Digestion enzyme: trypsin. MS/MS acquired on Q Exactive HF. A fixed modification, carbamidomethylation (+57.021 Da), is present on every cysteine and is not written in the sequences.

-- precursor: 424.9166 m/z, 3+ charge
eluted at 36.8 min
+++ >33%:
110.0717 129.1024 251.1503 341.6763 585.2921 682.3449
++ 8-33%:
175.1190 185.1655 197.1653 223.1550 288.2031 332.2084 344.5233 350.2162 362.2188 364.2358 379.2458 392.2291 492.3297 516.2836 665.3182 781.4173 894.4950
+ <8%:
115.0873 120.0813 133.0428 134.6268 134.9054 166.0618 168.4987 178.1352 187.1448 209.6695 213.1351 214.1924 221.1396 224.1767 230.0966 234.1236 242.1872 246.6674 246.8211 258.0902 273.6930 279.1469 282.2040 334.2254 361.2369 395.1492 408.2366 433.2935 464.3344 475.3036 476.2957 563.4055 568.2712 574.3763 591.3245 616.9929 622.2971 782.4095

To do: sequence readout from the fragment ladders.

At charge 3+, a precursor m/z of 424.9166 gives a neutral mass of 1271.728 Da.

Stepping through the y ions from the C-terminus, beginning from water plus a proton (19.018):
y1 175.1190: +156.1012 = R
y2 288.2031: +113.0841 = L/I
y4 585.2921: +297.0890 = a gap that may be C(+57.02) + H (this step gives no order)
y5 682.3449: +97.0528 = P
y6 781.4173: +99.0724 = V
y7 894.4950: +113.0777 = L/I
Interval from the last y ion to the full peptide (MH+): 378.24 = a gap that this step does not resolve

Start at 1.007 (a proton) and follow the b series from the N-terminus:
b2 242.1872: +241.1799 = a gap that may be K + L/I (this step gives no order)
b3 379.2458: +137.0586 = H
b4 492.3297: +113.0839 = L/I

These steps get as far as (241.1799 Da)HLVP(297.0890 Da)LR, leaving the gaps open. Leu and Ile weigh the same, so both are written L.

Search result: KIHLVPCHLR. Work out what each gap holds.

The gap of 241.1799 is KI, calculated 241.179.
The gap of 297.0890 is C(cam)H, calculated 297.090.
Calculated mass 1271.728 Da; observed 1271.728 Da.

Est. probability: 99%
Fragment annotation: y1 at 175.1190 | y2 at 288.2031 | y3²⁺ at 213.1351 | y4 at 585.2921 | y5 at 682.3449 | y5²⁺ at 341.6763 | y6 at 781.4173 | y7 at 894.4950 | y8²⁺ at 516.2836 | y8³⁺ at 344.5233 | b2 at 242.1872 | b3 at 379.2458 | b4 at 492.3297 | b4²⁺ at 246.6674 | y3-NH3 at 408.2366 | y4-NH3 at 568.2712 | y5-NH3 at 665.3182 | b2-H2O at 224.1767 | b3-H2O at 361.2369 | b3-NH3 at 362.2188 | b4-NH3 at 475.3036 | b5-NH3 at 574.3763 | a2 at 214.1924 | a4 at 464.3344 | IH-CO internal at 223.1550 | PC-CO internal at 230.0966 | IH internal at 251.1503 | PC internal at 258.0902 | HLV internal at 350.2162 | IHL internal at 364.2358 | PCH internal at 395.1492 | imm. H at 110.0717 | imm. C(cam) at 133.0428